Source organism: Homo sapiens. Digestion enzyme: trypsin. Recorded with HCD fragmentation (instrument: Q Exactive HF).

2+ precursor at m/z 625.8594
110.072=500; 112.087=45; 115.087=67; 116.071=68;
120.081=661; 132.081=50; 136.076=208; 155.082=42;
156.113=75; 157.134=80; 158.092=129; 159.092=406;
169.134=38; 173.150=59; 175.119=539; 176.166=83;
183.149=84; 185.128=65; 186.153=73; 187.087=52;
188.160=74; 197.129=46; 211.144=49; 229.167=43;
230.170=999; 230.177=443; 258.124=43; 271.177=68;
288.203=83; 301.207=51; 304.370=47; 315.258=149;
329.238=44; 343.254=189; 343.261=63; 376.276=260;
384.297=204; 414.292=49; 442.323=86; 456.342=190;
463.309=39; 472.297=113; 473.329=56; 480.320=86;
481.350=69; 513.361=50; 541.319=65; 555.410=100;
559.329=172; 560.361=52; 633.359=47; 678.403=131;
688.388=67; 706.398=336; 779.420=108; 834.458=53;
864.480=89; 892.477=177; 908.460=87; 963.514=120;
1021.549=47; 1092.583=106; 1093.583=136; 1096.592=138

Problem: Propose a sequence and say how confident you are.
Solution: [TMT6plex]-LESFWALR
Probability correct: 99%

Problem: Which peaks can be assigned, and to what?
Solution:
- y1, 175.119
- y2, 288.203
- y6, 779.420
- y7, 908.460
- b1, 343.254
- b2, 472.297
- b3, 559.329
- b4, 706.398
- b5, 892.477
- b6, 963.514
- y1-NH3, 158.092
- y2-NH3, 271.177
- b3-H2O, 541.319
- b4-H2O, 688.388
- a1, 315.258
- a4, 678.403
- a5, 864.480
- Imm-R-NH3, 112.087
- Imm-F, 120.081
- Imm-W, 159.092
- tag ion, 230.170

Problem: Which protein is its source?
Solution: Serine/threonine-protein kinase 11-interacting protein (STK11IP, Q8N1F8), residues 1043 to 1050.

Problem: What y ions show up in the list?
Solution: y1, y2, y6 and y7.